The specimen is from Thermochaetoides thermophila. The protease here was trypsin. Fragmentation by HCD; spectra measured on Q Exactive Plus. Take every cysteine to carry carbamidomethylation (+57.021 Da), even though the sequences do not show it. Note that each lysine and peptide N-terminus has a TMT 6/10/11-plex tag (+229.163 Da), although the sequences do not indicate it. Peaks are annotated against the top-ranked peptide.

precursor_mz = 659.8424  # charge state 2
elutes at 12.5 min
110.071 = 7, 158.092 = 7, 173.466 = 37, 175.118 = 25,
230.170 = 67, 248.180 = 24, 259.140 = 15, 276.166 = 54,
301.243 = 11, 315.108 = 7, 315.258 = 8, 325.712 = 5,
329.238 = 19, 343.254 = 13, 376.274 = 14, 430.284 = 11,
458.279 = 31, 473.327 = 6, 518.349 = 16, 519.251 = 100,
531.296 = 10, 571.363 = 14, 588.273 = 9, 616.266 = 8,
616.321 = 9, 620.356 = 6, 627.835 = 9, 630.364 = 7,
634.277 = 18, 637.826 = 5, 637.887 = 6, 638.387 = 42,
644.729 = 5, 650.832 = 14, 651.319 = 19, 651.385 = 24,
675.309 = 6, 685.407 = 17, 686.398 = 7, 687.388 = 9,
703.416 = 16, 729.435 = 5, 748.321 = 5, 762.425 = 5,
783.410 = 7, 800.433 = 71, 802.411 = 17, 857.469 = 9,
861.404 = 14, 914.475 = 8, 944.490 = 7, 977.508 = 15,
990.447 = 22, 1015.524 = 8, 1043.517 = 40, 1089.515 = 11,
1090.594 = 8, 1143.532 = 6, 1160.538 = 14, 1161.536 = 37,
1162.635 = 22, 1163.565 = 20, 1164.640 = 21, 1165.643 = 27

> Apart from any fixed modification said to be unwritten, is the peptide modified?
Modifications to report: none.

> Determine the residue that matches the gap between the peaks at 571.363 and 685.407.
It works out to 114.044, which fits asparagine (N) (residue mass 114.043).

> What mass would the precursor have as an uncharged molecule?
Applying (m/z − 1.00728) × 2 yields 1317.670 Da.

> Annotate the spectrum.
y1 +R = 175.118, y2 +T = 276.166, y5 +GGE = 519.251, y6 +D = 634.277, y7 +N = 748.321, y8 +L = 861.404, y9 +E = 990.447, b1 +V = 329.238, b2 +E = 458.279, b3 +L = 571.363, b4 +N = 685.407, b5 +D = 800.433, b7 +GG = 914.475, b8 +E = 1043.517, y1-NH3 = 158.092, y2-NH3 = 259.140, y6-H2O = 616.266, b5-NH3 = 783.410, a1 = 301.243, a2 = 430.284, a8 = 1015.524, precursor-H2O++ = 650.832, whole tag = 230.170

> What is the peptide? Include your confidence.
#1 VELNDGGETR, very strong

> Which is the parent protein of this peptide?
Dihydrolipoamide dehydrogenase (CTHT_0048590, G0SB20, Chaetomium thermophilum), residues 161 to 170.

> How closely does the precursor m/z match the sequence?
Calculation gives m/z 659.8437, hence an error of -1.9 ppm.

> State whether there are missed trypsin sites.
No site was missed.

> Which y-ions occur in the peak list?
y1, y2, y5, y6, y7, y8 and y9.